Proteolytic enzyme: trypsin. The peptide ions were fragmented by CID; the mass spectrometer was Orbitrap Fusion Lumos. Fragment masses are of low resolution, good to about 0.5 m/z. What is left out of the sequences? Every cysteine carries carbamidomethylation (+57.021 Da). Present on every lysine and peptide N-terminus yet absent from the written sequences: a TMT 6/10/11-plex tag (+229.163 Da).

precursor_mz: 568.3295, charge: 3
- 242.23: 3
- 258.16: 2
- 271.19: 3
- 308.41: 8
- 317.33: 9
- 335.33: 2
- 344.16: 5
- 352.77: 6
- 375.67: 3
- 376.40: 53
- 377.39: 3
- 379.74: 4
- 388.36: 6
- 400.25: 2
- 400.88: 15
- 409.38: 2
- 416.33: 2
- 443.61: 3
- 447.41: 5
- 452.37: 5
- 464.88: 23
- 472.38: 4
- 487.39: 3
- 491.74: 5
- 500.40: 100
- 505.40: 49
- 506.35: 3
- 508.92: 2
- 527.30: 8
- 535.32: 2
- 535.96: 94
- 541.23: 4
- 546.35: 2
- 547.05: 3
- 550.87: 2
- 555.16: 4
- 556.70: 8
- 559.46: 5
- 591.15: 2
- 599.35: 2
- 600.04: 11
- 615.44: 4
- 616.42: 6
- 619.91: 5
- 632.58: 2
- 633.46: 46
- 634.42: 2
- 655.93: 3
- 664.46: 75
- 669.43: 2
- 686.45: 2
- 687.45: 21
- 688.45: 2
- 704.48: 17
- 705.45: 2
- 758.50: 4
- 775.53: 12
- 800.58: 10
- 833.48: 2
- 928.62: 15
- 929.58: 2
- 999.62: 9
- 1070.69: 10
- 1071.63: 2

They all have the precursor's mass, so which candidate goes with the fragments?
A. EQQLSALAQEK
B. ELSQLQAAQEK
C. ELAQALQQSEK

The answer is B. Matching b and y ions: 11 for A, 18 for B and 4 for C.

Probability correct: 0.99
Labelled peaks:
y3++	317.33
y4++	352.77
y1	376.40
y1 isotope	377.39
y5++	388.36
b5++	400.88
y6++	452.37
b6++	464.88
b2	472.38
y2-H2O	487.39
b7++	500.40
y2	505.40
y2 isotope	506.35
y7++	508.92
b8-H2O++ or b8-NH3++	527.30
b8++	535.96
b3	559.46
b9++	600.04
y3-H2O	615.44
y3	633.46
y3 isotope	634.42
b10++	664.46
b4-H2O	669.43
b4	687.45
b4 isotope	688.45
y4	704.48
y4 isotope	705.45
y5-NH3	758.50
y5	775.53
b5	800.58
b6	928.62
b6 isotope	929.58
b7	999.62
b8	1070.69
b8 isotope	1071.63